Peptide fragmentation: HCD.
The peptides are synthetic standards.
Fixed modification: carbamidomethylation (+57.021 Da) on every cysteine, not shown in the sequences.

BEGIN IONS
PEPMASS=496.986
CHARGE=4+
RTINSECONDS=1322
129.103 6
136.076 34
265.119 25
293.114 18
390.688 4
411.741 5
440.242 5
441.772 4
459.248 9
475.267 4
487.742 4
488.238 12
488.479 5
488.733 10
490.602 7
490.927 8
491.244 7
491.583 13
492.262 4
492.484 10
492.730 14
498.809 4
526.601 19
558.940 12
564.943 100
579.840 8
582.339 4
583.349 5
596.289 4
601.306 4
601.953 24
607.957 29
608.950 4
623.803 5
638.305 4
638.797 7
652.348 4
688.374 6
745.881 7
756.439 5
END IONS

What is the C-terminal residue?
Arginine, R.

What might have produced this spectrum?
YEDSDGCYLQKTRPPR
How sure: firm

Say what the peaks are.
[(564.943, "y(14)+++"), (136.076, "imm Y"), (607.957, "y(15)+++"), (265.119, "a(2)+"), (526.601, "y(13)+++"), (293.114, "b(2)+"), (492.730, "p-NH3++++"), (492.484, "p-H2O++++"), (459.248, "y(11)+++"), (579.840, "y(9)++"), (745.881, "y(12)++"), (688.374, "y(11)++"), (440.242, "y(10)+++"), (441.772, "y(7)++")]

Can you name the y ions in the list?
y7, y9, y10, y11, y12, y13, y14 and y15.

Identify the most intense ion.
The identity of the m/z 564.943 peak is y(14)+++: the last 14 residues (DSDGCYLQKTRPPR), charge 3+.